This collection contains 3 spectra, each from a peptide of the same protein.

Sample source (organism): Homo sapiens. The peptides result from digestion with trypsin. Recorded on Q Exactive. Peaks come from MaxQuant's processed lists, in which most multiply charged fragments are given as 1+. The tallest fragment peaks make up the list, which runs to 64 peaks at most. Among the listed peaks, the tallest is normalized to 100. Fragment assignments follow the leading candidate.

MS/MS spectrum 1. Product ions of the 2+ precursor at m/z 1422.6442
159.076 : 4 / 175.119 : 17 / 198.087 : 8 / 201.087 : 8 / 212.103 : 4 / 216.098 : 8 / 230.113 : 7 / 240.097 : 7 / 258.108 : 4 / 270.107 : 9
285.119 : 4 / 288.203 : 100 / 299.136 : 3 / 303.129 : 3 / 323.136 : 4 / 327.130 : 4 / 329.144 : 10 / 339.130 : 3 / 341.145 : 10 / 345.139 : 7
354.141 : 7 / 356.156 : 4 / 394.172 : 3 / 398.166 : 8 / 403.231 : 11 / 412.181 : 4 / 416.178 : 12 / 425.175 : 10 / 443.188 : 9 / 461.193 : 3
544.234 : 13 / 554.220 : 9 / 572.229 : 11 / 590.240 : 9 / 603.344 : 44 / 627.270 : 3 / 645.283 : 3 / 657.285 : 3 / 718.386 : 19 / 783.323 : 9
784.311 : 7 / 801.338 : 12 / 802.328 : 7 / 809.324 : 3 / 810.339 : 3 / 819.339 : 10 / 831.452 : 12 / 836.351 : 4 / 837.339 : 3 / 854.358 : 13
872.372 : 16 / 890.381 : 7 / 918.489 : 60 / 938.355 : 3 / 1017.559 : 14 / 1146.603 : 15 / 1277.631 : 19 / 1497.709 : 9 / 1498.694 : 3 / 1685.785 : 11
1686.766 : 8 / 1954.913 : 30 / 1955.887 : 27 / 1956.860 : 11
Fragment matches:
y1 175.119
y2 288.203
y3 403.231
y5 603.344
y6 718.386
y7 831.452
y8 918.489
y9 1017.559
y10 1146.603
y11 1277.631
y13 1497.709
y15 1685.785
y18 1954.913
b4 303.129
b6 461.193
b7 590.240
b9 819.339
b10 890.381
b4-H2O 285.119
b6-H2O 443.188
b7-H2O 572.229
b9-H2O 801.338
b9-NH3 802.328
b10-H2O 872.372
int(SA) 159.076
int(SAG-H2O) 198.087
int(AE) 201.087
int(QT-H2O) 212.103
int(SAG) 216.098
int(QT) 230.113
int(EQ-H2O) 240.097
int(EQ) 258.108
int(PGD) 270.107
int(AEQ) 329.144
int(APGD) 341.145
int(GSAE) 345.139
int(SAEQ) 416.178
Plausible peptides:
  SSAGSAEQTAPGDSTGYMEVSLDSLDLR - 98%

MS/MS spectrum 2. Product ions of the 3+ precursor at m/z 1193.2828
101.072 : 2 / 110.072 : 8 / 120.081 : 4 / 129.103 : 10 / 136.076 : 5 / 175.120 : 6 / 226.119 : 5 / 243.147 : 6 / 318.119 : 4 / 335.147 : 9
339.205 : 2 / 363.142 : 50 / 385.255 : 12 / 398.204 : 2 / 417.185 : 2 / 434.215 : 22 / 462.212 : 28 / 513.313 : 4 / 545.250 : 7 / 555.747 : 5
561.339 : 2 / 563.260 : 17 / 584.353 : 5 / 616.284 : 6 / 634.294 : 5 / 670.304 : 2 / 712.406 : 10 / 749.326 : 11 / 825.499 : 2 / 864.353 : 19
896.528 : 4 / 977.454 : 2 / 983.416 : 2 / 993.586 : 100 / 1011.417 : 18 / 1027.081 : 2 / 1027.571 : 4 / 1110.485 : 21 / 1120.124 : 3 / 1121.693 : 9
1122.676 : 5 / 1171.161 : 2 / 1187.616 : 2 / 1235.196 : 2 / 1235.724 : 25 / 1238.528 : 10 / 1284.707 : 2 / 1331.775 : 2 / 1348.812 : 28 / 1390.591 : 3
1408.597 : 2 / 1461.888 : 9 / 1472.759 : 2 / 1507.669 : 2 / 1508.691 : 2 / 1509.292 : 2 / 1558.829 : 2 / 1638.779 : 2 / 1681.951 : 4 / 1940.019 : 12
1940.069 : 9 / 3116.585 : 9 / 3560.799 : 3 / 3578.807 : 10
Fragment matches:
y1 175.120
y3 385.255
y4 513.313
y5 584.353
y6 712.406
y7 825.499
y8 896.528
y9 993.586
y10 1121.693
y10²⁺ 561.339
y11 1235.724
y12 1348.812
y13 1461.888
y15 1681.951
y18 1940.069
y19²⁺ 1027.081
y21²⁺ 1120.124
y27²⁺ 1472.759
y29 3116.585
y29²⁺ 1558.829
b3 363.142
b4 462.212
b5 563.260
b6 634.294
b7 749.326
b8 864.353
b9 1011.417
b10 1110.485
b10²⁺ 555.747
b11 1238.528
b12²⁺ 670.304
b15 1638.779
b19²⁺ 977.454
y12-NH3 1331.775
b5-H2O 545.250
b6-H2O 616.284
b13-H2O 1408.597
b14-H2O 1507.669
b14-NH3 1508.691
a3 335.147
a4 434.215
p-NH3³⁺ 1187.616
int(QP) 226.119
int(NK) 243.147
int(QPL) 339.205
immonium Q 101.072
immonium H 110.072
immonium F 120.081
immonium Y 136.076
Plausible peptides:
  (pyro)-QNHVTADDFVQTSVIGSNGYILNKPALQAQPLR - 99%

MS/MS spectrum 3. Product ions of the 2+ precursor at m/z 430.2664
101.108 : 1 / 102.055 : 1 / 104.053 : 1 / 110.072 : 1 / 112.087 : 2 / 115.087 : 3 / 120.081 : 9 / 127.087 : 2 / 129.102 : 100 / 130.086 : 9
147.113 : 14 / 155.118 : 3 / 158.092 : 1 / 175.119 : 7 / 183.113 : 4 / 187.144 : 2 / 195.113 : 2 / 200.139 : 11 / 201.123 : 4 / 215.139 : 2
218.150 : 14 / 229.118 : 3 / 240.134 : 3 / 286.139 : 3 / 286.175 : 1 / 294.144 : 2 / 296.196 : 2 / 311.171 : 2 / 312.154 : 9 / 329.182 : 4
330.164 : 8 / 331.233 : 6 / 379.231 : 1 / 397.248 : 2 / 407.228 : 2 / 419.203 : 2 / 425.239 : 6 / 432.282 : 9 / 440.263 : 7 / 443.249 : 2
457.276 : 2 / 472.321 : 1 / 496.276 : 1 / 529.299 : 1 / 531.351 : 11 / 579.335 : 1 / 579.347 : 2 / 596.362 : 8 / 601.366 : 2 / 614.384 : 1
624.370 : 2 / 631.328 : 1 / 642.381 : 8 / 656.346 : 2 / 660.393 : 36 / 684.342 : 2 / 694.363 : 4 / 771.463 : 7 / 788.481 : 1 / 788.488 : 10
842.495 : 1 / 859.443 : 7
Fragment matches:
y1 147.113
y2 218.150
y3 331.233
y4 432.282
y5 531.351
y6 660.393
y7 788.488
b2 200.139
b3 329.182
b5 529.299
b6 642.381
y1-H2O 129.102
y1-NH3 130.086
y2-NH3 201.123
y7-NH3 771.463
b2-NH3 183.113
b3-H2O 311.171
b3-NH3 312.154
b6-H2O 624.370
a6 614.384
int(TI-CO) 187.144
int(TI) 215.139
int(EV) 229.118
int(TIA) 286.175
int(EVT) 330.164
int(EVTI) 443.249
immonium K 101.108
immonium E 102.055
Plausible peptides:
  AKEVTIAK - 99%

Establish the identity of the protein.
Histone-lysine N-methyltransferase EHMT1 (EHMT1, Q9H9B1).

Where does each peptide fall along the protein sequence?
QNHVTADDFVQTSVIGSNGYILNKPALQAQPLR (106-138), SSAGSAEQTAPGDSTGYMEVSLDSLDLR (463-490), AKEVTIAK (637-644).

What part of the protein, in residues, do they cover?
Residue count: 69 covered of 1298 total (5%).